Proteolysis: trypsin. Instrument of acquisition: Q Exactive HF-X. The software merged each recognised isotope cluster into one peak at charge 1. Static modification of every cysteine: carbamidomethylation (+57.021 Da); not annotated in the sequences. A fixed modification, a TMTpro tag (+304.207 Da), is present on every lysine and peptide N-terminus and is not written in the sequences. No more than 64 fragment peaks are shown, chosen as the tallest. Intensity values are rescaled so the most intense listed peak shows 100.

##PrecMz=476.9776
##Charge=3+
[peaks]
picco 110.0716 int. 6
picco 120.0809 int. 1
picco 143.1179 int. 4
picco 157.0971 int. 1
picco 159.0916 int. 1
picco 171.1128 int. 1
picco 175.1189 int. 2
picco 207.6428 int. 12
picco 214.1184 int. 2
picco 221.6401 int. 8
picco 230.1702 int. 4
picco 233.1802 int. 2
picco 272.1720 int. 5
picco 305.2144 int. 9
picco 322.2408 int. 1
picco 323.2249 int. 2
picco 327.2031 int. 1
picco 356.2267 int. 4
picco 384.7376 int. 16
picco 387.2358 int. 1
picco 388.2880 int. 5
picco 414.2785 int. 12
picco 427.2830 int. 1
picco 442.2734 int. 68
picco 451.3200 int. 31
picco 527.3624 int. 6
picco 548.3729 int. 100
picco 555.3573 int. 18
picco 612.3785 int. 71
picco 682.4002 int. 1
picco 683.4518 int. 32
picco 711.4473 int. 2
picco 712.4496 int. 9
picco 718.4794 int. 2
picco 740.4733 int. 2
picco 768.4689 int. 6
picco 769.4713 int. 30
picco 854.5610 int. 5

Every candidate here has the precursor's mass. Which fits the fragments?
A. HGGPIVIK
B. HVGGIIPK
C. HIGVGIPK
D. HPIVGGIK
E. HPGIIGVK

C

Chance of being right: 0.99
Peak annotations:
| m/z | ion |
|---|---|
| 451.3200 | y1 |
| 548.3729 | y2 |
| 718.4794 | y4 |
| 442.2734 | b1 |
| 221.6401 | b1²⁺ |
| 555.3573 | b2 |
| 612.3785 | b3 |
| 711.4473 | b4 |
| 356.2267 | b4²⁺ |
| 768.4689 | b5 |
| 384.7376 | b5²⁺ |
| 414.2785 | a1 |
| 527.3624 | a2 |
| 683.4518 | a4 |
| 740.4733 | a5 |
| 143.1179 | internal IG-CO |
| 157.0971 | internal GV |
| 171.1128 | internal IG |
| 214.1184 | internal GVG |
| 327.2031 | internal IGVG |
| 110.0716 | immonium H |
| 305.2144 | intact tag |